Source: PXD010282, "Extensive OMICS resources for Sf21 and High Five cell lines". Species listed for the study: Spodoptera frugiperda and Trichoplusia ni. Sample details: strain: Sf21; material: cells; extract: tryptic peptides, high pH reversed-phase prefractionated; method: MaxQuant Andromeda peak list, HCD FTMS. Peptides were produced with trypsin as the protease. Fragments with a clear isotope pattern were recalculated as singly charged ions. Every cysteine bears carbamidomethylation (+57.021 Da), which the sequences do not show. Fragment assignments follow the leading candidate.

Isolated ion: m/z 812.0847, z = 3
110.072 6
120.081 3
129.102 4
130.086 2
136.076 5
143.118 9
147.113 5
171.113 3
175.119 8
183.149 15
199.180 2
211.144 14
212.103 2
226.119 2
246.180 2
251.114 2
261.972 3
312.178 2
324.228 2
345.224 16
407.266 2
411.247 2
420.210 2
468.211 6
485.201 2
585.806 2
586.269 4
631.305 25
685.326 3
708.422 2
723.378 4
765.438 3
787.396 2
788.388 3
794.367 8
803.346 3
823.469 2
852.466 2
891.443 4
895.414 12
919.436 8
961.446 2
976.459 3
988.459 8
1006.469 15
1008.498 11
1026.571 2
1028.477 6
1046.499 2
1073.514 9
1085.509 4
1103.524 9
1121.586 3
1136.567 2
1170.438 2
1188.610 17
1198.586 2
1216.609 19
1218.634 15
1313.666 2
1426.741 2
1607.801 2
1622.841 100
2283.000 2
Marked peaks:
147.113,y1 +K
420.210,y4 +SGE
631.305,y6 +PN
794.367,y7 +Y
895.414,y8 +T
1008.498,y9 +I
1121.586,y10 +L
1218.634,y11 +P
171.113,b2 +GI
685.326,b6
919.436,b8 +PH
1006.469,b9 +S
1103.524,b10 +P
1216.609,b11 +I
1313.666,b12 +P
1426.741,b13 +L
129.102,y1-H2O
130.086,y1-NH3
988.459,b9-H2O
1085.509,b10-H2O
1198.586,b11-H2O
143.118,a2
891.443,a8
1188.610,a11
183.149,internal-PI-CO
211.144,internal-PI
212.103,internal-PN
324.228,internal-IPL
485.201,internal-PNSGE
110.072,H immonium
136.076,Y immonium
Sequence: GINDERPHSPIPLITYPNSGEK (prob. 0.99)
Modified residues: none
Theoretical neutral mass: 2433.2288 Da
Explained intensity: 53%
Backbone bonds with an ion: 13 of 21
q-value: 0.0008
Protein: SFRICE_002965 (SFRICE_002965, A0A2H1W404)
Measured neutral mass: 2433.232 Da
Order not fixed by the main ion series: G1-I2, N3-R6, P7-H8, P17-N18, S19-E21